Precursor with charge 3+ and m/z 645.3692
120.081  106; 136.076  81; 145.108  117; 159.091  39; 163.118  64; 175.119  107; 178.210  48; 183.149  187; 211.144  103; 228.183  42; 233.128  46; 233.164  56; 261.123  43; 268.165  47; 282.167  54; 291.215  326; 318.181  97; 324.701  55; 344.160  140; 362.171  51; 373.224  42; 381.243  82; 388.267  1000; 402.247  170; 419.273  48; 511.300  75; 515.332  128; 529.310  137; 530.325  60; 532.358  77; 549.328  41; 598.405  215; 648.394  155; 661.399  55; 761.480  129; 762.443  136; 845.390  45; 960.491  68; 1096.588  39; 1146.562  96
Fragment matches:
  120.08 immonium F
  136.08 immonium Y
  145.11 cleaved tag
  183.15 internal PL-28
  211.14 internal PL
  233.13 internal PY-28
  233.16 a2
  261.12 internal PY
  291.22 y1
  318.18 b3
  344.16 internal PYT-18
  362.17 internal PYT
  388.27 y2
  598.41 y4
Plausible peptides:
* LFGMVLGSAPYTVPLPK[iTRAQ4plex] (prob. 0.80)
Observed mass: 1933.086 Da

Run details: Sample origin: Mus musculus. Conditions of this sample: material: sperm; itraq mix: Cmtm4 knockout and wild type. Proteins were subjected to digestion with trypsin. MS instrument: Q Exactive.